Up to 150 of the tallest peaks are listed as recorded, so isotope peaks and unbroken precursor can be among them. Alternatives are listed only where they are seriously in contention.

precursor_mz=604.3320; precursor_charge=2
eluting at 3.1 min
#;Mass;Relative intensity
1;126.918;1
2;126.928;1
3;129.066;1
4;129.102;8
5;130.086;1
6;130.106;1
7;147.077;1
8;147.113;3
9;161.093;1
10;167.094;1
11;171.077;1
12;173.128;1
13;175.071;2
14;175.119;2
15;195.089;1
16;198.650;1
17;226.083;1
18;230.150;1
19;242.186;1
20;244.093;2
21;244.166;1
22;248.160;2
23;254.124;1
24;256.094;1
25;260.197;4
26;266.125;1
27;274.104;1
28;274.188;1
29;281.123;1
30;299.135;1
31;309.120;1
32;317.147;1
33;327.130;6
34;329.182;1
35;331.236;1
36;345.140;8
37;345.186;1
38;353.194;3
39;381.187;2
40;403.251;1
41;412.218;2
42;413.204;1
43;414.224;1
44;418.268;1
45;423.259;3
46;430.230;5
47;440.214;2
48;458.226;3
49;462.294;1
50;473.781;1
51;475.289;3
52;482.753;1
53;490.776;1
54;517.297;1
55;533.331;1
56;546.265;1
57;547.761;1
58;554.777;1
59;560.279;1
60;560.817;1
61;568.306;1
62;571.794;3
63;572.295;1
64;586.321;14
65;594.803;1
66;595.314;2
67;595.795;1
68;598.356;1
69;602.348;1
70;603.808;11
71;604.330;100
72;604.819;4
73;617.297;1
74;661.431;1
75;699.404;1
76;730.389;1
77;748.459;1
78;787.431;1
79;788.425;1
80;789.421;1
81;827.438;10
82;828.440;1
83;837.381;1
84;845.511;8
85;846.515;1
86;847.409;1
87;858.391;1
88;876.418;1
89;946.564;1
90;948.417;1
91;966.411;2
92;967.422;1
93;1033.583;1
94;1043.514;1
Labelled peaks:
147.11  y1 +K
248.16  y2 +T
462.29  y4 +TL
533.33  y5 +A
661.43  y6 +K
748.46  y7 +S
845.51  y8 +P
423.26  y8²⁺
946.56  y9 +T
473.78  y9²⁺
1033.58  y10 +S
517.30  y10²⁺
560.82  y11²⁺ +S
175.07  b2 +SS
847.41  b9
129.10  y1-H2O
130.09  y1-NH3
230.15  y2-H2O
244.09  b3-H2O
345.14  b4-H2O
147.08  a2
595.31  prec-H2O²⁺
604.33  prec²⁺
598.36  internal-PSKATL
130.11  y1-H2O M+1
846.52  y8 M+1
Putative peptide: SSSTPSKATLTK, 99%
Chemical formula: C50H90N14O20; Error: +3.2 ppm; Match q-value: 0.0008; Order not fixed by the main ion series: none
Probably co-isolated: VSGHPLAQNER/2 at m/z 604.31, with y1 175.12, b4 381.19, y4 546.27, y5 617.30, y6 730.39, y7 827.44

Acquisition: Enzymatic digestion was performed using trypsin. Ions fragmented via HCD.